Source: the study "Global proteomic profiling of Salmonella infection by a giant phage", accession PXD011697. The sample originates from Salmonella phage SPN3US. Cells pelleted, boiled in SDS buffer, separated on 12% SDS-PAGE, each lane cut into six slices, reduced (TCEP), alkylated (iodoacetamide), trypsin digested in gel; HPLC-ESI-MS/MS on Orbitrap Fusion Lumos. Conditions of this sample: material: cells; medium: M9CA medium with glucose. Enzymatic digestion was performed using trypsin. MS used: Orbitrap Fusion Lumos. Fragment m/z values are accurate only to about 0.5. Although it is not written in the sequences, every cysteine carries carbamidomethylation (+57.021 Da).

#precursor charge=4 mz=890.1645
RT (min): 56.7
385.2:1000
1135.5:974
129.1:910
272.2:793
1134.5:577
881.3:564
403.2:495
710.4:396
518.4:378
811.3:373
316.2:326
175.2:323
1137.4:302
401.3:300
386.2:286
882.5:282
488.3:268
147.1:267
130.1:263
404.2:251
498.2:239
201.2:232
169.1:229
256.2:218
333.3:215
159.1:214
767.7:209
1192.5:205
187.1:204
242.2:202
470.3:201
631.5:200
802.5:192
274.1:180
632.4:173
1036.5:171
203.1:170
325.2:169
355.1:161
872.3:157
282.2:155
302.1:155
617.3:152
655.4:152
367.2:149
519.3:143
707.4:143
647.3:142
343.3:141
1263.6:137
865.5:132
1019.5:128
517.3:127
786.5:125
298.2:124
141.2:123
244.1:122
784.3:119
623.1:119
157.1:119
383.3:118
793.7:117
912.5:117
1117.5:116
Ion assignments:
- 175.2: y1+ +R
- 272.2: y2+ +P
- 401.3: y3+ +E
- 1036.5: y9+
- 631.5: y11++ +PQ
- 710.4: y13++ +GT
- 912.5: y17++
- 385.2: b3+ +EVR
- 707.4: b7+
- 1137.4: b10+ +WED
- 157.1: y1-H2O+
- 383.3: y3-H2O+
- 498.2: y4-H2O+
- 1019.5: y9-NH3+
- 367.2: b3-H2O+
- 865.5: a8+
- 201.2: a2+ or y3++
- 811.3: b15++ or y15++
- 159.1: imm. W
- 386.2: b3+ isotope
Peptide candidates: {"EVRPPAGWEDPNGTNNSDSN[+0.9840]GTPQAPRPVDEPR": 0.85, "something unlisted": 0.15}
Calculated mass: 3556.6203 Da
Explained intensity: 35%
Bonds covered: 10 of 32
Precursor neutral mass: 3556.629 Da